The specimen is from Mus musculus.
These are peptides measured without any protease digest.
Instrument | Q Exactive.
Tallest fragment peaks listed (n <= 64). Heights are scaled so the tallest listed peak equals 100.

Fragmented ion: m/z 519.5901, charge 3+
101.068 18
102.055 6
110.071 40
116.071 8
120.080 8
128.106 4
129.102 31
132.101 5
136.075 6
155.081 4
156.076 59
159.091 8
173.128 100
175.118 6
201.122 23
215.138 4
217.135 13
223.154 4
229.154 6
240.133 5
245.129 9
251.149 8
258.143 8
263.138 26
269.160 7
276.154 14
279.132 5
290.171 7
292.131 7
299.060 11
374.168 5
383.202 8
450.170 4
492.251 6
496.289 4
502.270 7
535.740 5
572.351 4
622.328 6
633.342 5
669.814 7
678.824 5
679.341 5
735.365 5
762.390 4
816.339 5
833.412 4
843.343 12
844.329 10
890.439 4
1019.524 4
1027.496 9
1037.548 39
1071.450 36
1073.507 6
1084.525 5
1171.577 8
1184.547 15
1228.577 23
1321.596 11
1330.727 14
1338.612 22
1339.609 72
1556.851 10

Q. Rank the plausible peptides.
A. TVQGSGHQEHINIH
Match confidence: confident

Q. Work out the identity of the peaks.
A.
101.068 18 ?
102.055 6 imm E
110.071 40 imm H
116.071 8 ?
120.080 8 ?
128.106 4 ?
129.102 31 ?
132.101 5 ?
136.075 6 ?
155.081 4 ?
156.076 59 y1
159.091 8 ?
173.128 100 a2
175.118 6 ?
201.122 23 b2
215.138 4 ?
217.135 13 ?
223.154 4 ?
229.154 6 ?
240.133 5 y4-NH3++
245.129 9 ?
251.149 8 y2-H2O
258.143 8 ?
263.138 26 ?
269.160 7 y2
276.154 14 ?
279.132 5 ?
290.171 7 ?
292.131 7 ?
299.060 11 ?
374.168 5 ?
383.202 8 y3
450.170 4 ?
492.251 6 ?
496.289 4 y4
502.270 7 ?
535.740 5 ?
572.351 4 ?
622.328 6 ?
633.342 5 y5
669.814 7 y12-H2O++
678.824 5 y12++
679.341 5 ?
735.365 5 ?
762.390 4 y6
816.339 5 ?
833.412 4 ?
843.343 12 ?
844.329 10 ?
890.439 4 y7
1019.524 4 ?
1027.496 9 y8
1037.548 39 ?
1071.450 36 ?
1073.507 6 ?
1084.525 5 y9
1171.577 8 y10
1184.547 15 ?
1228.577 23 y11
1321.596 11 ?
1330.727 14 ?
1338.612 22 y12-H2O
1339.609 72 y12-NH3
1556.851 10 ?

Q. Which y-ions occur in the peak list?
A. y1, y2, y3, y4, y5, y6, y7, y8, y9, y10, y11 and y12.

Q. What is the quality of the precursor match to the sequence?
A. Theoretical m/z 519.5903; mass error -0.4 ppm.